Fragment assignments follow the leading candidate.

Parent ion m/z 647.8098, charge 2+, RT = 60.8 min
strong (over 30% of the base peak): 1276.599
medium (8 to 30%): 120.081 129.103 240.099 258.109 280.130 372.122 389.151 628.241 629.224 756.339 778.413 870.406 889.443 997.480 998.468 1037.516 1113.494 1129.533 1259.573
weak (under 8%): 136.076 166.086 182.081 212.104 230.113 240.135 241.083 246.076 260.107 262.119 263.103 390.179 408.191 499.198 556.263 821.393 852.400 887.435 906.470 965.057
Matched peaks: imm. F at 120.081, y8 at 1037.516, b8-NH3 at 998.468, b7-NH3 at 870.406, b3 at 389.151, y2 at 280.130, y6 at 778.413, b5-NH3 at 629.224, b5-H2O at 628.241, b2 at 258.109, b2-H2O at 240.099, b9 at 1129.533, b8-H2O at 997.480, b3-NH3 at 372.122, y7-NH3 at 889.443, b6-H2O at 756.339, int. MQ at 260.107, y7 at 906.470, b7 at 887.435, y1 at 166.086, y3-H2O at 390.179, a2 at 230.113, b4-H2O at 499.198, b2-NH3 at 241.083, y2-NH3 at 263.103, y2-H2O at 262.119, y3 at 408.191, b9-H2O²⁺ at 556.263
Peptide call: QEMQEKLQNF
Conf.: 99%
Modified residues: none | Theoretical neutral mass: 1293.6023 Da | Precursor mass error: +2.1 ppm | Cleavages seen: 6 of 9 | Source protein: Caspase-2 (CASP2, P42575) | Position in protein: 249-258 | Organism: Homo sapiens | Precursor neutral mass: 1293.605 Da | Order not fixed by the main ion series: Q1-E2, E5-L7

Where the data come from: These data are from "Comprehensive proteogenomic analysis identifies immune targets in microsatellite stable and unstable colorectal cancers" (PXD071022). Species sampled: Homo sapiens. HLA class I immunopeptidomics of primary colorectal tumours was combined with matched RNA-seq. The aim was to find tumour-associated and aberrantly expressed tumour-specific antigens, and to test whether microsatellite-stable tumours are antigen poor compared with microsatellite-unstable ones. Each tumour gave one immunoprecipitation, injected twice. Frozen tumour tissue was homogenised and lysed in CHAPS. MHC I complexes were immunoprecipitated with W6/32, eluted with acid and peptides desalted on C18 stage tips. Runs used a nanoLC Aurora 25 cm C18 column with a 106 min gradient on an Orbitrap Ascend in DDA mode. Digestion enzyme: none used. Run on Orbitrap Ascend.